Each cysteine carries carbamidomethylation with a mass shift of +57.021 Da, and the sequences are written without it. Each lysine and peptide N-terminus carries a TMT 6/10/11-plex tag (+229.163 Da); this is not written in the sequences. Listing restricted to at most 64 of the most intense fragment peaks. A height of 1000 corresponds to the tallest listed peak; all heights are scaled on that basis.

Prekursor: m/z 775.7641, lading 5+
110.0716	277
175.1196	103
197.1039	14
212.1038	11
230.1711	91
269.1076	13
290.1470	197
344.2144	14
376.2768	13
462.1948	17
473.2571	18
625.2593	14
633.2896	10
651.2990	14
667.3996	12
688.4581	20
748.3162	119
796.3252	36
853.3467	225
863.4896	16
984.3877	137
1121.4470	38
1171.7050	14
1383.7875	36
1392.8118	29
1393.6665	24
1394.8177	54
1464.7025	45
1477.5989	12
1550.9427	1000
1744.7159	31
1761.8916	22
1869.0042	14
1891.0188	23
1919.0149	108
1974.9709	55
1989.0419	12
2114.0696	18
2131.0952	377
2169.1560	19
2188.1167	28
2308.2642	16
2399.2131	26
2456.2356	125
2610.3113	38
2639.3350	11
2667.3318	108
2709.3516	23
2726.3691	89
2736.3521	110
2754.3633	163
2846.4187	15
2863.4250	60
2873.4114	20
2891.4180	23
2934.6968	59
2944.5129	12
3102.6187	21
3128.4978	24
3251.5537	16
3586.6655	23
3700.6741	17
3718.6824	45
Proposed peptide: NECN(deam)QCKAPKPDGPGGGPGGSHMGGNYGDDR
Confidence: firm, 99%
Mods: deamidation on N4; Elemental formula: C150[13C]12H251N46[15N]3O55S3; Precursor mass error: +0.4 ppm; Matched intensity: 63%; Residues the ladder does not order: Q5-K7, P9-K10, P11-D12, P14-G16, P18-G19, G25-N26, G28-D29
Peak annotations:
  110.0716 imm. H
  175.1196 y(1)
  212.1038 GPG internal
  230.1711 tag ion
  269.1076 HM internal
  290.1470 y(2)
  344.2144 b(1)
  462.1948 y(4)
  473.2571 b(2)
  625.2593 y(5)
  633.2896 b(3)
  667.3996 PKPD internal
  748.3162 b(4)
  796.3252 y(7)
  853.3467 y(8)
  984.3877 y(9)
  1121.4470 y(10)
  1393.6665 b(7)
  1464.7025 b(8)
  1744.7159 y(19)
  1891.0188 a(10)
  1919.0149 b(10)
  2114.0696 b(12)-17
  2131.0952 b(12)
  2188.1167 b(13)
  2399.2131 b(16)
  2456.2356 b(17)
  2610.3113 b(19)
  2639.3350 a(20)
  2667.3318 b(20)
  2726.3691 a(21)
  2736.3521 b(21)-18
  2754.3633 b(21)
  2863.4250 a(22)
  2873.4114 b(22)-18
  2891.4180 b(22)
  3700.6741 b(30)

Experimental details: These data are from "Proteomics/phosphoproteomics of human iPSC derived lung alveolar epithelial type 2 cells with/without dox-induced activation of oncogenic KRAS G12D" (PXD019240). Biological source: Homo sapiens. Sample conditions: strain: iPSC line with NKX2-1 GFP and SFTPC tdTomato reporters; material: iPSC-derived alveolar epithelial type 2 cells; genotype: doxycycline-inducible KRAS G12D in AAVS1; extract: whole proteome; tmt mix: doxycycline vs vehicle. The protease used was trypsin. MS used: Q Exactive HF-X. The peak lists were processed by MaxQuant, which moves fragments of known charge to their 1+ m/z.